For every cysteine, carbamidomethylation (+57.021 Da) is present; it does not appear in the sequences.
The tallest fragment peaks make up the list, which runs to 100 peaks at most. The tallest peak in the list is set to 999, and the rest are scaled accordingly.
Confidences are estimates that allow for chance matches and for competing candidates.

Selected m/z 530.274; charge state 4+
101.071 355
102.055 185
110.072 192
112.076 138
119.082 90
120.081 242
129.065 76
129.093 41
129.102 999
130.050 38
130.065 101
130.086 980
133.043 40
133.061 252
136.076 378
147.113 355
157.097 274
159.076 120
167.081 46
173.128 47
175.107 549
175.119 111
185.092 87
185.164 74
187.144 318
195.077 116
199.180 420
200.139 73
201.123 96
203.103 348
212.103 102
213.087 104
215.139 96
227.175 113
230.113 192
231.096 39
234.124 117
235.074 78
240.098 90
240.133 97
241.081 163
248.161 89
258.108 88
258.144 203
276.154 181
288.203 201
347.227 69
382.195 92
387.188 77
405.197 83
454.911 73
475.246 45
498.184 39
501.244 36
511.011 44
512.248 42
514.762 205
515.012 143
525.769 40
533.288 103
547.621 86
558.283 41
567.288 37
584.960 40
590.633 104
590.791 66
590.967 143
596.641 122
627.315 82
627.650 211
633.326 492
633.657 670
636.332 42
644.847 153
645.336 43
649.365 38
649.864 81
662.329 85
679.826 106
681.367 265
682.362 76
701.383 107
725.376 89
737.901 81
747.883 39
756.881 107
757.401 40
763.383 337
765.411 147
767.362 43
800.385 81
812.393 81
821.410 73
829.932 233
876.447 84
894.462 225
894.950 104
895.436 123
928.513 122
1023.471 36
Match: TTQEEQLRQQITEKEEK, near certain
Formula: C87H148N26O35
Cleavages seen: 12 of 16
Protein match: Nucleoprotein TPR (TPR, P12270)
Protein's organism: Homo sapiens
Peak assignments:
  101.071 imm Q
  102.055 imm E
  129.102 y1-18
  130.086 y1-17
  147.113 y1
  175.107 a2
  185.092 b2-18
  203.103 b2
  258.144 y2-18
  276.154 y2
  382.195 y6^2
  387.188 y3-18
  405.197 y3
  525.769 p-18^4
  533.288 y4
  558.283 y9-17^2
  596.641 y14^3
  636.332 y10-17^2
  644.847 y10^2
  662.329 y5
  701.383 y11^2
  763.383 y6
  765.411 y12^2
  812.393 b7-18
  821.410 y13-17^2
  829.932 y13^2
  894.462 y14^2

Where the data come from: The sample comes from Homo sapiens. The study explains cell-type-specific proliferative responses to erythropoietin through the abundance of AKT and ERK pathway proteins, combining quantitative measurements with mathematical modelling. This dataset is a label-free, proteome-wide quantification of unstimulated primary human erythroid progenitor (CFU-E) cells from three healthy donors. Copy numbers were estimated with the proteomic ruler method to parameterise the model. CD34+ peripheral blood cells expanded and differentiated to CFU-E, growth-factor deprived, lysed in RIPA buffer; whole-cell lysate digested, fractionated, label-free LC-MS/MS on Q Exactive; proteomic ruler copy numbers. The sample: strain: primary erythroid progenitor (CFU-E) cells; material: whole cell lysate; clinical group: healthy donor; treatment: unstimulated, growth factor deprived; method: label-free LC-MS/MS, Q Exactive. Protein cleavage by trypsin. Fragmented using HCD.